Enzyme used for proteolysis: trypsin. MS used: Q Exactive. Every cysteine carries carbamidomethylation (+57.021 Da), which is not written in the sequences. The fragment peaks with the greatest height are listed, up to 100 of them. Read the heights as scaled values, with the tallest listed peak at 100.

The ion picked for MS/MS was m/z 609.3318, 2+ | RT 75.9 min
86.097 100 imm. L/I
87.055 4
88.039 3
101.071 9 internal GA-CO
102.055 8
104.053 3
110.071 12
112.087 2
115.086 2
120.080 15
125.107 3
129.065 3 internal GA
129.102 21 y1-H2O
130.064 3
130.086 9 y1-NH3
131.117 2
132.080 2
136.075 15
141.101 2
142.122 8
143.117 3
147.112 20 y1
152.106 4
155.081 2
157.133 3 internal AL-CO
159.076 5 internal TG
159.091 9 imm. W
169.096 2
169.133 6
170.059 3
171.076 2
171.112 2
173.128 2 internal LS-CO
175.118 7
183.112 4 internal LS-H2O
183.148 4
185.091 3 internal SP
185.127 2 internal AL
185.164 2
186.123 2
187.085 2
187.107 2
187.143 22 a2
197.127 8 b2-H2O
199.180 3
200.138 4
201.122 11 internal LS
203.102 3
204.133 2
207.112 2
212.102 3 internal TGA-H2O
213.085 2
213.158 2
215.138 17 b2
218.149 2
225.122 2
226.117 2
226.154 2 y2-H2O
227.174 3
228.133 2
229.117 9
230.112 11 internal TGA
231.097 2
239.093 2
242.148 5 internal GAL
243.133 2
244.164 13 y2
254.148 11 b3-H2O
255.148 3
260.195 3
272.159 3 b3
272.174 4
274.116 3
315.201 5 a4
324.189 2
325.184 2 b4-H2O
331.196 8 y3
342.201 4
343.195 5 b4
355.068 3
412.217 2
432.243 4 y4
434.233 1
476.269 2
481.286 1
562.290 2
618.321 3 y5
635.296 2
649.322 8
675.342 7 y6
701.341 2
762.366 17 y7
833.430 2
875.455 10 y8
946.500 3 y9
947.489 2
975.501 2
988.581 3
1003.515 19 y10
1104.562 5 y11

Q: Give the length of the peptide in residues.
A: 12 residues long.

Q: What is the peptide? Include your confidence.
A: LTGALSGWTSPK
How sure: 99%

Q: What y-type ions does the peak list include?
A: y1, y2, y3, y4, y5, y6, y7, y8, y9, y10 and y11.